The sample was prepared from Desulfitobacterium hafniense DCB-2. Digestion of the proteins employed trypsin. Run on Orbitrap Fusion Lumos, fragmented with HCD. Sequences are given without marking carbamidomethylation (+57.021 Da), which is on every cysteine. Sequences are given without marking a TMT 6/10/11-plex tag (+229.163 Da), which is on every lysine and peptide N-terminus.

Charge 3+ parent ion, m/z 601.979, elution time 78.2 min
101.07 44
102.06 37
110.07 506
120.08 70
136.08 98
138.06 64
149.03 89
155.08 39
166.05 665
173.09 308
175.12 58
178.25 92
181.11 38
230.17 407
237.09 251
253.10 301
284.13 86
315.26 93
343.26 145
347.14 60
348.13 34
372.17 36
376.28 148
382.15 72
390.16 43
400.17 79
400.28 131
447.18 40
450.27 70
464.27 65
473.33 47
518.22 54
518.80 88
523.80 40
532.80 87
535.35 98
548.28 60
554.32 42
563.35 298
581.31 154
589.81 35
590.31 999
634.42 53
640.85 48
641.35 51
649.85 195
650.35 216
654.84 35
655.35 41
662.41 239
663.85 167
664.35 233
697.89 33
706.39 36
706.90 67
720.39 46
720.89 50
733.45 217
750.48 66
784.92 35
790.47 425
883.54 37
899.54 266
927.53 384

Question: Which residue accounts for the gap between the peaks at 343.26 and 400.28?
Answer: The gap equals 57.02 and corresponds to glycine (G), which has a residue mass of 57.02.

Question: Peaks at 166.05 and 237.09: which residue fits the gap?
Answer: The peaks are 71.04 apart, matching alanine (A) with residue mass 71.04.

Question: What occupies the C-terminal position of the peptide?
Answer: M, methionine.

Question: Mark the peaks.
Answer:
166.05,y1+ +M[Oxidation]
237.09,y2+ +A
343.26,b1+ +I
400.28,b2+ +G
563.35,b3+ +Y
662.41,b4+ +V
733.45,b5+ +A
790.47,b6+ +G
927.53,b7+ +H
464.27,b7++
532.80,b8++ +H
590.31,b9++ +D
663.85,b10++ +F
720.39,b11++ +I
102.06,y1-CH4SO+
173.09,y2-CH4SO+
347.14,y3-H2O+
348.13,y3-NH3+
523.80,b8-H2O++
581.31,b9-H2O++
654.84,b10-H2O++
315.26,a1+
535.35,a3+
634.42,a4+
899.54,a7+
253.10,internal HD
390.16,internal HHD
400.17,internal HDF
447.18,internal GHHD
101.07,imm Q
110.07,imm H
120.08,imm F
136.08,imm Y
230.17,cleaved tag
655.35,b10-H2O++ iso1
664.35,b10++ iso1
720.89,b11++ iso1

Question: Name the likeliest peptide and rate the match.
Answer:
  IGYVAGHHDFIQAM[Oxidation] (confidence 0.99)

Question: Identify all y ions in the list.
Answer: y1 and y2.

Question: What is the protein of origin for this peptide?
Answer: Aminotransferase (Dhaf_2403, B8FTJ7), residues 243 to 256.

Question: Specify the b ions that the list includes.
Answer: b1, b2, b3, b4, b5, b6, b7, b8, b9, b10 and b11.